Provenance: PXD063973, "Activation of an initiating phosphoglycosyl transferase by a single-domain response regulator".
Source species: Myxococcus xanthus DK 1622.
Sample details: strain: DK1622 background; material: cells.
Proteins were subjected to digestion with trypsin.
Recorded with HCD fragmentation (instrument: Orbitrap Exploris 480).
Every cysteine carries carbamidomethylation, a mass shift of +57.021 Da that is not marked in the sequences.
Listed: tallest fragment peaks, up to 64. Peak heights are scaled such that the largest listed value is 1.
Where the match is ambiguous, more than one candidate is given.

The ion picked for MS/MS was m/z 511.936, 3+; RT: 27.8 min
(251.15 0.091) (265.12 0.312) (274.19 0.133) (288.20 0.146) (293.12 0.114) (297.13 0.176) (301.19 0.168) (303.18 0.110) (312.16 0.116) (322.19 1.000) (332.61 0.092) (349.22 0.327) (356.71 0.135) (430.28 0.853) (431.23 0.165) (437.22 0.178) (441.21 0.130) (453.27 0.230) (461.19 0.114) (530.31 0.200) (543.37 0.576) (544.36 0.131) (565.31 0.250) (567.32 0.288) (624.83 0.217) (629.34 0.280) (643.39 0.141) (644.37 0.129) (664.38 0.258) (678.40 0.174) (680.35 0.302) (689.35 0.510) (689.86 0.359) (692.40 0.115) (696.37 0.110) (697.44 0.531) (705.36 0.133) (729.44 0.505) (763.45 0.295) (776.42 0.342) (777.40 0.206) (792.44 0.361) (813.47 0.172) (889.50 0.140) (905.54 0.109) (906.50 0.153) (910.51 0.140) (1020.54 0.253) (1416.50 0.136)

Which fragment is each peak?
y2+ +FR at 322.19, y3+ +D at 437.22, y4+ +K at 565.31, y5+ +L at 678.40, y6+ +N at 792.44, y7+ +L at 905.54, y7++ at 453.27, y8+ +D at 1020.54, y9++ +L at 567.32, y10++ +D at 624.83, y11++ +E at 689.35, b12++ at 680.35

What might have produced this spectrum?
GVEDLDLNLKDFR 0.99

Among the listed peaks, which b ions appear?
b12.

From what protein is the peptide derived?
Methionine--tRNA ligase (metG, Q1D8K2), residues 365 to 377.

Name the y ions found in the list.
y2, y3, y4, y5, y6, y7, y8, y9, y10 and y11.

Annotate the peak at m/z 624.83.
mz=624.83; ion=y10++; description=the last 10 residues (DLDLNLKDFR), charge 2+